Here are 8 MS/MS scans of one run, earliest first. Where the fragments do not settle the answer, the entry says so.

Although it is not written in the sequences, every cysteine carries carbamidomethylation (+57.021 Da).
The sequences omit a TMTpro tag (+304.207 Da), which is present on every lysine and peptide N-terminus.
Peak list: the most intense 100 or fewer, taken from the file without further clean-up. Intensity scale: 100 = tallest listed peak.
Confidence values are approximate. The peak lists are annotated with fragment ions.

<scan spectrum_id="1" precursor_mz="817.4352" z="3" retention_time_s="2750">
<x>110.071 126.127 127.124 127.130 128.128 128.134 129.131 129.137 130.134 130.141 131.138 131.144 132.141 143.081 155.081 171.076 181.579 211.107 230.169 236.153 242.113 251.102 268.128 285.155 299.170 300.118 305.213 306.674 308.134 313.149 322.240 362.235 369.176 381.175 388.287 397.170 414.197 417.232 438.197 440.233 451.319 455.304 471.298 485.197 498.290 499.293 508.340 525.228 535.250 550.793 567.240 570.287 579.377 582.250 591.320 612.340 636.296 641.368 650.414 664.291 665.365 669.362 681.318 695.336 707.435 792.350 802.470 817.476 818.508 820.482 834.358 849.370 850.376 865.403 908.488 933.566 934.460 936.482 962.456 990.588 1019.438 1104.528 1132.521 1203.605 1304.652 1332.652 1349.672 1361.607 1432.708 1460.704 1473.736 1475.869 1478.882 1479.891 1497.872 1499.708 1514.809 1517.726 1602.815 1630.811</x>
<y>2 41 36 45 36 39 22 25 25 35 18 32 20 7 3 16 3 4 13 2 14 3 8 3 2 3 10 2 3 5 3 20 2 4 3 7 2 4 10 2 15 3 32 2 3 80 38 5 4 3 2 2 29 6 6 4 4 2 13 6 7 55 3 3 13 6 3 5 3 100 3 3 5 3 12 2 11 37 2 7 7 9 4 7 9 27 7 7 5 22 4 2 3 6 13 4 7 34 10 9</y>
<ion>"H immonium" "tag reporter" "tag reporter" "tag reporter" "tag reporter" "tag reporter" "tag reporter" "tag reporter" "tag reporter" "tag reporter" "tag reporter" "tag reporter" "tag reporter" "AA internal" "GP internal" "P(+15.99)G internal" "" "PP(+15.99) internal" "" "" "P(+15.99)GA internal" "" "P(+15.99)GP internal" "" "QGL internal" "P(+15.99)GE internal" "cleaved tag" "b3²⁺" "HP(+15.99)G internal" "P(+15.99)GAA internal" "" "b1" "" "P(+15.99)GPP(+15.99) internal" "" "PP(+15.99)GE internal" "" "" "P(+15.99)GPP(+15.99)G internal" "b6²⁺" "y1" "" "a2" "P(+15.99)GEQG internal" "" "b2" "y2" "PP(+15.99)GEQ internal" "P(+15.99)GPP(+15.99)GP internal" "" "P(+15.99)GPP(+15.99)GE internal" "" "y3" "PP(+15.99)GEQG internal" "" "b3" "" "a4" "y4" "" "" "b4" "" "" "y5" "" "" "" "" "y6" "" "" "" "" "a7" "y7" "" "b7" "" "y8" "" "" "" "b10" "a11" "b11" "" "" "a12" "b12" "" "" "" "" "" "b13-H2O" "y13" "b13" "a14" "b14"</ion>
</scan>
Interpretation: GHP(+15.99)GPP(+15.99)GPP(+15.99)GEQGLP(+15.99)GAAGK
Chance of being right: 65%
Precursor neutral mass: 2449.284 Da

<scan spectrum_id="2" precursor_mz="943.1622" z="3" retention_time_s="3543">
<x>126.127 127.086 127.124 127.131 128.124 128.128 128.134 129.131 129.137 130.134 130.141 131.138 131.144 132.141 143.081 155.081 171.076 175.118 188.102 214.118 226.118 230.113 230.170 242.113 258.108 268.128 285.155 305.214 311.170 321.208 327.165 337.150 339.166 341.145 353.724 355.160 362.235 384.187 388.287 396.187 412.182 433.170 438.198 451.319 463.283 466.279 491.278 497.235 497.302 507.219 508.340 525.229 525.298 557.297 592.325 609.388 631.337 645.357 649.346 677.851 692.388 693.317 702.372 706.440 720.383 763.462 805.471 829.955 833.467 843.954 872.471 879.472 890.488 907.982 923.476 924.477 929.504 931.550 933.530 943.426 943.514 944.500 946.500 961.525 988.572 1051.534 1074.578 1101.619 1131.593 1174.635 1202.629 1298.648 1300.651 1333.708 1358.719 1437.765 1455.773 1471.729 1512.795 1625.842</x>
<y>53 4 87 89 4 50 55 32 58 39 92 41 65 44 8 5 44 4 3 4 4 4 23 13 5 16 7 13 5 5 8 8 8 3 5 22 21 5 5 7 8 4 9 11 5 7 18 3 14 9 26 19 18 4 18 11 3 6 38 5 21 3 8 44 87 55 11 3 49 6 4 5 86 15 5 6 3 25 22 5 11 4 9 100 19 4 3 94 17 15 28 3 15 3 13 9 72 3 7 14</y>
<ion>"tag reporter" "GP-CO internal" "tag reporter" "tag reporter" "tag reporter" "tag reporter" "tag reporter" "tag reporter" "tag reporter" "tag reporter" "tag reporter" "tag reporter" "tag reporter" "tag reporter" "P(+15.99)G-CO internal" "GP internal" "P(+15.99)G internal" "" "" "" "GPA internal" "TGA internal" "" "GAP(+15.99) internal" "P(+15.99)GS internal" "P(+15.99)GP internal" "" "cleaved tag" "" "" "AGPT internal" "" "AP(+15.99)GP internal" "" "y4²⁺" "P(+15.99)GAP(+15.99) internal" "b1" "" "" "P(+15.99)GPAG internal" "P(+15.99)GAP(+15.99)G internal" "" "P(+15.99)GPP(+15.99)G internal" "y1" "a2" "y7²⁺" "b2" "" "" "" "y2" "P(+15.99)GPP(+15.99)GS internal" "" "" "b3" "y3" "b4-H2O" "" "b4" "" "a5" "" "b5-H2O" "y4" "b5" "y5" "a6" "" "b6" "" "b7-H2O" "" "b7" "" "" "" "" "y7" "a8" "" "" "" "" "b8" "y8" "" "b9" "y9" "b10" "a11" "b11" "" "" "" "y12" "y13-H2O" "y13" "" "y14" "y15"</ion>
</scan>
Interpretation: GETGALGAP(+15.99)GAP(+15.99)GPP(+15.99)GSP(+15.99)GPAGPTGK
Chance of being right: 75%
Precursor neutral mass: 2826.465 Da

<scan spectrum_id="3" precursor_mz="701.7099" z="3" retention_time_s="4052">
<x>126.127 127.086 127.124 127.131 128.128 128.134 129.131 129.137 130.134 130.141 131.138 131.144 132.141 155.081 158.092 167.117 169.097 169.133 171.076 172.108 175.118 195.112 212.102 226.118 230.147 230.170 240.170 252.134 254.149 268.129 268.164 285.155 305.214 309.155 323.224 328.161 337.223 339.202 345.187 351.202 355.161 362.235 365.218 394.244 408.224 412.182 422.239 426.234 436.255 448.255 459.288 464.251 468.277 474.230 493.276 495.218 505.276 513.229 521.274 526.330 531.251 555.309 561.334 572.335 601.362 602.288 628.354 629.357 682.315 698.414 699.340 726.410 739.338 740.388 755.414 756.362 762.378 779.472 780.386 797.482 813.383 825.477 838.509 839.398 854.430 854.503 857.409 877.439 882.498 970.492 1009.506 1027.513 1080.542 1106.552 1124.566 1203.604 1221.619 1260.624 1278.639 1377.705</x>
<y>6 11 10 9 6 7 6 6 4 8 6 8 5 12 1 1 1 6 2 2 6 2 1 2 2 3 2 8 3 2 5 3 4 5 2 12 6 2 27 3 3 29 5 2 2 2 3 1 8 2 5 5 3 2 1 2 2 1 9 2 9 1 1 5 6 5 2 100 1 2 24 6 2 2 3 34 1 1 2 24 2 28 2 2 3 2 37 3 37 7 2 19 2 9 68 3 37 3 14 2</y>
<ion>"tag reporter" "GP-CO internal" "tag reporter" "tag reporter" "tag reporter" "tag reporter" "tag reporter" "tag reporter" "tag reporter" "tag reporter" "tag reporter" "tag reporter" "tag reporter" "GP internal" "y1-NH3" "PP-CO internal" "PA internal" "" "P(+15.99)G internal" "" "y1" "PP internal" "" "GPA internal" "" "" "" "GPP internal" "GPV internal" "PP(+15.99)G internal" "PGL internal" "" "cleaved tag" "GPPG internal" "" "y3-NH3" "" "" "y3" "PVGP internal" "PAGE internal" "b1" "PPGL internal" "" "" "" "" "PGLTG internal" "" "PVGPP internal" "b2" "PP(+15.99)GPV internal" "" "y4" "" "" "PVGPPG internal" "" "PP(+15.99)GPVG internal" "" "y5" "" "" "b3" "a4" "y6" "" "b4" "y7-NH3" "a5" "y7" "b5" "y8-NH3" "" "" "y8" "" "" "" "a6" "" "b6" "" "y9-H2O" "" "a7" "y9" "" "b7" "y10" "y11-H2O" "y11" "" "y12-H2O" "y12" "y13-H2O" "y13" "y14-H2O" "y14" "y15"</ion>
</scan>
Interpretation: GPP(+15.99)GPVGPPGLTGPAGEP(+15.99)GR
Chance of being right: 75%
Precursor neutral mass: 2102.108 Da

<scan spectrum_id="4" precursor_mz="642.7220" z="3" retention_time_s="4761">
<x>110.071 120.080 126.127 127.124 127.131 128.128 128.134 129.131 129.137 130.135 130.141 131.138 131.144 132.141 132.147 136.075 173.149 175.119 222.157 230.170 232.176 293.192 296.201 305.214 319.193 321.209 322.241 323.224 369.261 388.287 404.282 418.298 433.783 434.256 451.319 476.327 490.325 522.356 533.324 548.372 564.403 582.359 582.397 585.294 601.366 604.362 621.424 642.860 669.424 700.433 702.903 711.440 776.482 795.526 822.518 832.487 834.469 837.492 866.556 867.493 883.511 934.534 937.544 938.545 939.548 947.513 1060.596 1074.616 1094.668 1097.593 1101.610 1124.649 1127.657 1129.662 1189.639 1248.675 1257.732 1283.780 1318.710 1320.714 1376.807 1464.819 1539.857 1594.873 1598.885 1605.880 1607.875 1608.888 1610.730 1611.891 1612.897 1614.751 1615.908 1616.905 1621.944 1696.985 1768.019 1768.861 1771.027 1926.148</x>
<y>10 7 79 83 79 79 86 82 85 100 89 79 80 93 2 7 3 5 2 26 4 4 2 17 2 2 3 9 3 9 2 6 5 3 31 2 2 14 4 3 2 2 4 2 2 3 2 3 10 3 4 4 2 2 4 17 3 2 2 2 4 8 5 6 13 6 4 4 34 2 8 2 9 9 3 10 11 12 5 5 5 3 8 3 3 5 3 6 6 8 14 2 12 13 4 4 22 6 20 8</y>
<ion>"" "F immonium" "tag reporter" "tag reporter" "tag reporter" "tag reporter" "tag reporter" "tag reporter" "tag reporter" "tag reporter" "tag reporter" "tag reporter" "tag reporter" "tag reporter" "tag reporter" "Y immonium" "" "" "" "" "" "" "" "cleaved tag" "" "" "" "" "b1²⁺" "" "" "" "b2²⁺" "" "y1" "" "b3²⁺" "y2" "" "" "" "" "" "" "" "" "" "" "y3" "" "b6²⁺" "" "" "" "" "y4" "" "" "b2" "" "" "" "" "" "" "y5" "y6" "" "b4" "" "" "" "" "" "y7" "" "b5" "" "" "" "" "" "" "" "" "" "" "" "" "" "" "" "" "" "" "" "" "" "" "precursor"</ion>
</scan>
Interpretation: KELN(+0.98)YFAK
Chance of being right: 99%
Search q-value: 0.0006
Organism: Mus musculus
Precursor neutral mass: 1925.144 Da

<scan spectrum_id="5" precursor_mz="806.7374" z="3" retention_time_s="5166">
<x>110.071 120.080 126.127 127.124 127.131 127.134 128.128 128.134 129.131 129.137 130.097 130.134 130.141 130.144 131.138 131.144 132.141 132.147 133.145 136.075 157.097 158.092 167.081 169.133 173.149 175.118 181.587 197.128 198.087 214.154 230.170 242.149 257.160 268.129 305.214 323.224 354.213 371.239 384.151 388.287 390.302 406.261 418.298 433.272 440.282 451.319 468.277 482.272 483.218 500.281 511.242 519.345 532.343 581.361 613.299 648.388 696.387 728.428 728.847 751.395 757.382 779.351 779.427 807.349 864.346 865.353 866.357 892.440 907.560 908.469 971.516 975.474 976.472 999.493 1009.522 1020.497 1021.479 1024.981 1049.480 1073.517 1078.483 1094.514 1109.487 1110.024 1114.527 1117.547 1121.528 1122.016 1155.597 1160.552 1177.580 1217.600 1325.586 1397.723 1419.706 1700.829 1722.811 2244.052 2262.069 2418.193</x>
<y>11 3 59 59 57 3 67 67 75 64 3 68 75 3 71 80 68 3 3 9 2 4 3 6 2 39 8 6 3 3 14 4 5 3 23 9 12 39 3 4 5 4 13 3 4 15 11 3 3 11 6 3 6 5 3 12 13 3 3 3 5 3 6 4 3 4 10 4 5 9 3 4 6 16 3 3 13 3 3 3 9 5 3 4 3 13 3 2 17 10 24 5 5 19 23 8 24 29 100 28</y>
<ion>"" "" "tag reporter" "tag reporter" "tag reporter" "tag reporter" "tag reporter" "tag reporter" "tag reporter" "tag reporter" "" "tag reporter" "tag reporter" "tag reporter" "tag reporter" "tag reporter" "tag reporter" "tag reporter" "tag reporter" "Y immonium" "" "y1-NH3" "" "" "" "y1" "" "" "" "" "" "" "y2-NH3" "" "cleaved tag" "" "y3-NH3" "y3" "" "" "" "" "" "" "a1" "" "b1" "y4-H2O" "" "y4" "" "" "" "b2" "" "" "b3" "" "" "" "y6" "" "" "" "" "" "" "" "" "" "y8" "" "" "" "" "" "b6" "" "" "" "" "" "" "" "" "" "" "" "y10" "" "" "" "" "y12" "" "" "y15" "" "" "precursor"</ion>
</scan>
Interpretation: YIDSTDLEPSTLQEEPVR with a sodium ion in place of a proton (+21.982 Da) (unlocalised)
Chance of being right: 90%
Organism: Mus musculus
Precursor neutral mass: 2417.190 Da

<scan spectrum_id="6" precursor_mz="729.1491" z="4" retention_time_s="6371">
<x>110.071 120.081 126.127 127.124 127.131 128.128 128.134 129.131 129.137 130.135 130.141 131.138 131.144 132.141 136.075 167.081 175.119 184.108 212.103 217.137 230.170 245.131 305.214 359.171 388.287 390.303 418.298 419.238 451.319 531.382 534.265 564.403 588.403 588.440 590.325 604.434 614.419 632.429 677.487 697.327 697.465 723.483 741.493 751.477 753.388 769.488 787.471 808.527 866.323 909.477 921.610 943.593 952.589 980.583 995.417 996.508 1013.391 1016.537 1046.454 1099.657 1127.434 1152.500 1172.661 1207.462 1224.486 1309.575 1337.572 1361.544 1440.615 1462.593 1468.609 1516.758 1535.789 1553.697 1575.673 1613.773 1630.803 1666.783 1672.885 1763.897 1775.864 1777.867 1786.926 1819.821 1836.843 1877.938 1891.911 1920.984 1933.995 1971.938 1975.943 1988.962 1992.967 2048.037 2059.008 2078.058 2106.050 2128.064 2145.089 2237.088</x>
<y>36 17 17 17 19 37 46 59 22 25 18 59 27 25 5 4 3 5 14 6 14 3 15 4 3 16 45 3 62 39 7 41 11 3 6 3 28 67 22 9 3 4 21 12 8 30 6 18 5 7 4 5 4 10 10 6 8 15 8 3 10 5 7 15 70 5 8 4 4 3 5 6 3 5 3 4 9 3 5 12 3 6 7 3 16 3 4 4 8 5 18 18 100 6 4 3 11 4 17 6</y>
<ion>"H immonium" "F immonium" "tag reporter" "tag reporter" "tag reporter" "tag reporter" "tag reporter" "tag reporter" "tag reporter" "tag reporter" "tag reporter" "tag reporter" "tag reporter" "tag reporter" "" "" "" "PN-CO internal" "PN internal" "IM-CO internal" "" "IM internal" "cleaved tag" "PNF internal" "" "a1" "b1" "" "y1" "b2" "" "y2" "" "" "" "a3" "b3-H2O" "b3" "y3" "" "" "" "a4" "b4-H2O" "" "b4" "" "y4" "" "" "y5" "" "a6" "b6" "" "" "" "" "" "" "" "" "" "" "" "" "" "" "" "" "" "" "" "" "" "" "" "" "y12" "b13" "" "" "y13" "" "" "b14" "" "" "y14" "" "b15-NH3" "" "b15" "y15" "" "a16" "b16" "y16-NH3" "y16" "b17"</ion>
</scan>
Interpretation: IITHPNFNGNTLDNDIMLIK with a sodium ion in place of a proton (+21.982 Da); the site is not settled
Chance of being right: 90%
Organism: Sus scrofa
Precursor neutral mass: 2912.567 Da

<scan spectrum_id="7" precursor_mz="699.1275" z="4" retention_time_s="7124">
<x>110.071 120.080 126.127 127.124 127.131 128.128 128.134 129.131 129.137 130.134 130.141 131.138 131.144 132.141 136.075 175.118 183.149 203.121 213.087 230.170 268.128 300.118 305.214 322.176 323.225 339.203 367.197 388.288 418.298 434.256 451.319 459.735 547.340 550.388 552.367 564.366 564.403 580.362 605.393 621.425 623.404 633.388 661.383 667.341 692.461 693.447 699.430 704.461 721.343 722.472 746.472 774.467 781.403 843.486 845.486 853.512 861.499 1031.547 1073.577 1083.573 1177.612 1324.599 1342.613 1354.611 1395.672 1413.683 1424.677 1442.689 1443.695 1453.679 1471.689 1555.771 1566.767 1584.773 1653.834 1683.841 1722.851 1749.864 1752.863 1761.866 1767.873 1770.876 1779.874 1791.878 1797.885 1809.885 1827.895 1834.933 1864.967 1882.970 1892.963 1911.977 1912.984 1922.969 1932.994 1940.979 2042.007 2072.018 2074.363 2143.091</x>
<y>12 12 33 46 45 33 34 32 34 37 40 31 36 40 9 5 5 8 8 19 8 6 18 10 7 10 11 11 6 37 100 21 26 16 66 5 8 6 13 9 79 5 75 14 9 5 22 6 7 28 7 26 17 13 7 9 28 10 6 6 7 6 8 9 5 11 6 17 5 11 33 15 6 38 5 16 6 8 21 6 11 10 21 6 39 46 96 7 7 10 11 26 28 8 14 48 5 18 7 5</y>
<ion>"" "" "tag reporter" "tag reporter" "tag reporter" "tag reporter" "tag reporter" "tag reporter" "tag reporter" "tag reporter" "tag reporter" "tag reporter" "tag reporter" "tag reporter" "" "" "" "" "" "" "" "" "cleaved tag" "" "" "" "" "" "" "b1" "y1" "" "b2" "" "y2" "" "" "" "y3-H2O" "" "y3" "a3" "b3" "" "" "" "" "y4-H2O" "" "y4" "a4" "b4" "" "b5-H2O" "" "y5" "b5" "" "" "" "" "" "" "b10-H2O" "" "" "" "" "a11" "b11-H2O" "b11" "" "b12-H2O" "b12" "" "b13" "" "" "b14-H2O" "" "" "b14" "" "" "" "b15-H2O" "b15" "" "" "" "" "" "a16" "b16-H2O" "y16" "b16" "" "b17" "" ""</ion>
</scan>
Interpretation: EINLSPDSSSVIVSGLMVATK and a calcium ion in place of two protons (+37.947 Da), position not fixed by the fragments
Chance of being right: 90%
Organism: Mus musculus
Precursor neutral mass: 2792.481 Da

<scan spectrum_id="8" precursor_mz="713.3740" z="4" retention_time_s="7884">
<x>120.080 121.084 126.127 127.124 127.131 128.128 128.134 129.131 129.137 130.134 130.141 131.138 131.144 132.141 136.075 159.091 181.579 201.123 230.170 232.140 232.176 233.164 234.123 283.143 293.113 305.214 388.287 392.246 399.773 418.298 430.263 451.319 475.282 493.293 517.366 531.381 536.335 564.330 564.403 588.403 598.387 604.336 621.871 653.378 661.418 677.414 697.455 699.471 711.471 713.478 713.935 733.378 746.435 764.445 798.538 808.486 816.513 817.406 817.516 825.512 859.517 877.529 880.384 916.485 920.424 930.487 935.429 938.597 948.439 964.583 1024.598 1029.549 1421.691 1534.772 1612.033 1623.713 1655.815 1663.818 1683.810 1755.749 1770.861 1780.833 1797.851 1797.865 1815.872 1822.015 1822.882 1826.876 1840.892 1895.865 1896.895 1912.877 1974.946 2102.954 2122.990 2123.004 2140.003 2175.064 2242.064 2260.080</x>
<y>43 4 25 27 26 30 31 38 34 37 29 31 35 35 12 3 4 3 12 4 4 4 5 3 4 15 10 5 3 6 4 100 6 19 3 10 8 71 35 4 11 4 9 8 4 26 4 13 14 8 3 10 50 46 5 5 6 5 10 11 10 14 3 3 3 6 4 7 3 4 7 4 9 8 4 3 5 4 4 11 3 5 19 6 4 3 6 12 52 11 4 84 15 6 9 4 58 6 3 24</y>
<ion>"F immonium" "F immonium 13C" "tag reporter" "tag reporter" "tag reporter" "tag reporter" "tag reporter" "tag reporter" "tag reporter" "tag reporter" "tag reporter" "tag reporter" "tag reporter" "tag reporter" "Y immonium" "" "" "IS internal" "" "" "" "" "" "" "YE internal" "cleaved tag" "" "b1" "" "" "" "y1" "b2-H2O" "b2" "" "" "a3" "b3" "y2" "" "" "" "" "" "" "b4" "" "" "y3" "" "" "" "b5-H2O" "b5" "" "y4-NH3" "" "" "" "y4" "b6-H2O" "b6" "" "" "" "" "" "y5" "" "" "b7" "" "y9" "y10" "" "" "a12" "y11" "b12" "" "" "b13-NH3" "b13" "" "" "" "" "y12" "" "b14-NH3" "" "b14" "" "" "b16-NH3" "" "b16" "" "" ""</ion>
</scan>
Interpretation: STAISLFYELSENDLNFIK with a calcium ion in place of two protons (+37.947 Da) (unlocalised)
Chance of being right: 90%
Organism: Mus musculus
Precursor neutral mass: 2849.467 Da

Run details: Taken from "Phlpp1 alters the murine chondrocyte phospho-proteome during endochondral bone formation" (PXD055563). The sample was prepared from Mus musculus. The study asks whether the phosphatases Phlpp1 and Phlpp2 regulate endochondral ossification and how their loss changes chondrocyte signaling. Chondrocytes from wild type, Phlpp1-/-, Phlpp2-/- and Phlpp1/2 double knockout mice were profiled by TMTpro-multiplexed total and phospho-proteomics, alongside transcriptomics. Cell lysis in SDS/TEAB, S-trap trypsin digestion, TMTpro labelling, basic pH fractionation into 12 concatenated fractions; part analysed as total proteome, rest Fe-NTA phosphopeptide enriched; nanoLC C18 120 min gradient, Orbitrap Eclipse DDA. Conditions of this sample: material: chondrocytes; extract: total protein (unenriched); fraction: 12. Digestion protease: trypsin.